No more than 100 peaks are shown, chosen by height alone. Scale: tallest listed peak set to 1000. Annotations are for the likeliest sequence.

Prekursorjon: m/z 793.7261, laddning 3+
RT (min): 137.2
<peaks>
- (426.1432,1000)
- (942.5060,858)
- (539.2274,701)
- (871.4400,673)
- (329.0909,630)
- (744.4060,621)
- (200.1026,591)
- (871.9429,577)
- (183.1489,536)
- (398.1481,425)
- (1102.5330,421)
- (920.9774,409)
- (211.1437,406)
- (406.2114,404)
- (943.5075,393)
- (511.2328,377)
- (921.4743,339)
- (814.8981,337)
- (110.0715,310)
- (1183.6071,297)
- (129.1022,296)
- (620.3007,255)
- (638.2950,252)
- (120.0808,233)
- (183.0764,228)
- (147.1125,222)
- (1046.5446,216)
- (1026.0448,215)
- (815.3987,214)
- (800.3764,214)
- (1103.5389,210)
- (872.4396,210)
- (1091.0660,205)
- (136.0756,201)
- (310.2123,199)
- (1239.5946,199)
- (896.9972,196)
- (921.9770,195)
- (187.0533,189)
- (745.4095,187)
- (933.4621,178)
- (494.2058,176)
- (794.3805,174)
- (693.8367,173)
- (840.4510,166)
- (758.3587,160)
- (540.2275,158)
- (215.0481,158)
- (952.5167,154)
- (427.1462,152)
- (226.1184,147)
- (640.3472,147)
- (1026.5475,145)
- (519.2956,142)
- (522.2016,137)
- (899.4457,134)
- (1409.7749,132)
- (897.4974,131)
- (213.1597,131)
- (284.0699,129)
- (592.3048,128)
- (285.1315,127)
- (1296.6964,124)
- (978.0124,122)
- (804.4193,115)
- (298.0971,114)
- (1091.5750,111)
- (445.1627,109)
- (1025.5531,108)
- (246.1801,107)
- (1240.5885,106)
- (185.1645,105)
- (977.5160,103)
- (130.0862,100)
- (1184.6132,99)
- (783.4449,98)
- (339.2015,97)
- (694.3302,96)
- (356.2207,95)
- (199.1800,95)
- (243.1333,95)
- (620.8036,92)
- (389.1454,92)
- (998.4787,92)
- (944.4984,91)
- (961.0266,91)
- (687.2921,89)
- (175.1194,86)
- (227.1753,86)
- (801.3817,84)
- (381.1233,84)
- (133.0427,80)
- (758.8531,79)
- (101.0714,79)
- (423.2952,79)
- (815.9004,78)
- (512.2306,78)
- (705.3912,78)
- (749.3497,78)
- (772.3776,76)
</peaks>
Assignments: 147.1125 -> y(1) +K | 246.1801 -> y(2) +V | 406.2114 -> y(3) +C(+57.02) | 519.2956 -> y(4) +I | 744.4060 -> y(6) +PQ | 942.5060 -> y(8) +PT | 1102.5330 -> y(9) +C(+57.02) | 1239.5946 -> y(10) +H | 620.3007 -> y(10)++ | 693.8367 -> y(11)++ +F | 758.3587 -> y(12)++ +E | 814.8981 -> y(13)++ +L | 871.4400 -> y(14)++ +L | 920.9774 -> y(15)++ +V | 977.5160 -> y(16)++ +L | 1026.0448 -> y(17)++ +P | 215.0481 -> b(2) +C(+39.99)A | 329.0909 -> b(3) +N | 426.1432 -> b(4) +P | 539.2274 -> b(5) +L | 638.2950 -> b(6) +V | 129.1022 -> y(1)-H2O | 130.0862 -> y(1)-NH3 | 749.3497 -> y(12)-H2O++ | 522.2016 -> b(5)-NH3 | 187.0533 -> a(2) | 398.1481 -> a(4) | 511.2328 -> a(5) | 183.1489 -> internal PL-CO | 185.1645 -> internal LV-CO | 199.1800 -> internal LL-CO | 211.1437 -> internal PL | 213.1597 -> internal LV | 226.1184 -> internal PQ | 227.1753 -> internal LL | 243.1333 -> internal LE | 285.1315 -> internal FH | 298.0971 -> internal HC(+57.02) | 310.2123 -> internal PLV | 339.2015 -> internal PQI | 423.2952 -> internal PLVL | 445.1627 -> internal FHC(+57.02) | 101.0714 -> Q immonium | 110.0715 -> H immonium | 120.0808 -> F immonium | 133.0427 -> C(cam) immonium | 427.1462 -> b(4) isotope | 540.2275 -> b(5) isotope | 620.8036 -> y(10)++ isotope | 745.4095 -> y(6) isotope | 815.3987 -> y(13)++ isotope | 815.9004 -> y(13)++ 2nd isotope | 871.9429 -> y(14)++ isotope | 872.4396 -> y(14)++ 2nd isotope | 921.4743 -> y(15)++ isotope | 921.9770 -> y(15)++ 2nd isotope | 943.5075 -> y(8) isotope | 978.0124 -> y(16)++ isotope | 1026.5475 -> y(17)++ isotope | 1103.5389 -> y(9) isotope | 1240.5885 -> y(10) isotope
Rank 1: C(+39.99)ANPLVLLEFHC(+57.02)PTPQIC(+57.02)VK [moderate, 75%]
Measured neutral mass: 2378.156 Da

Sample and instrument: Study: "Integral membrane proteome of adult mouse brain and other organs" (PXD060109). The origin of the sample is Mus musculus. Sample details: genotype: wild type; material: lung; extract: integral membrane fraction (carbonate-extracted); time: adult. Digested with trypsin.